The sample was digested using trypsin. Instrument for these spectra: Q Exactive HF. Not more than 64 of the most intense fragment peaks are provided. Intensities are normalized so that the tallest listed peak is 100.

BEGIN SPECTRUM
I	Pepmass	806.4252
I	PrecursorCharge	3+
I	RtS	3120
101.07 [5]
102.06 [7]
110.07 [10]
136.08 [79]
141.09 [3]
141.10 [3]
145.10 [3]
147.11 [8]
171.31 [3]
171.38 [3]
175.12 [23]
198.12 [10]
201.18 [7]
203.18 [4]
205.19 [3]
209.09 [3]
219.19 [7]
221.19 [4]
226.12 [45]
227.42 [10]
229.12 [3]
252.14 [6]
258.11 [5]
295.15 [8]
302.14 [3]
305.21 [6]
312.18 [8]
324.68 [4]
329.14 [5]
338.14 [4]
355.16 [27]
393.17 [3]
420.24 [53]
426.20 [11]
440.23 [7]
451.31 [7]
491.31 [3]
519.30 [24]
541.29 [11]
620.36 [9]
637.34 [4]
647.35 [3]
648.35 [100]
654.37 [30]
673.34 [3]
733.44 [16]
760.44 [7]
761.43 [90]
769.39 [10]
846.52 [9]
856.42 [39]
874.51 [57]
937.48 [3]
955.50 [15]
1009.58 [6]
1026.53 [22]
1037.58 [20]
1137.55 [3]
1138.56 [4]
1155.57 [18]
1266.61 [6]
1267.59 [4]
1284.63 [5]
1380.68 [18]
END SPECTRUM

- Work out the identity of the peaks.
  175.12 -> y1 +R, 312.18 -> y2 +H, 440.23 -> y3 +Q, 541.29 -> y4 +T, 654.37 -> y5 +L, 769.39 -> y6 +D, 856.42 -> y7 +S, 955.50 -> y8 +V, 1026.53 -> y9 +A, 1155.57 -> y10 +E, 1380.68 -> y12 +PQ, 420.24 -> b1 +(+304.21)-D, 519.30 -> b2 +V, 648.35 -> b3 +E, 761.43 -> b4 +L, 874.51 -> b5 +L, 1037.58 -> b6 +Y, 295.15 -> y2-NH3, 637.34 -> y5-NH3, 937.48 -> y8-H2O, 1137.55 -> y10-H2O, 1138.56 -> y10-NH3, 1266.61 -> y11-NH3, 491.31 -> a2, 620.36 -> a3, 733.44 -> a4, 846.52 -> a5, 1009.58 -> a6, 198.12 -> int PQ-CO, 226.12 -> int PQ, 229.12 -> int VE, 258.11 -> int QE, 302.14 -> int VSD, 329.14 -> int QEA, 355.16 -> int PQE, 426.20 -> int PQEA, 101.07 -> imm Q, 102.06 -> imm E, 110.07 -> imm H, 136.08 -> imm Y, 305.21 -> whole tag

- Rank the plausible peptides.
  (+304.21)-DVELLYPQEAVSDLTQHR, 0.99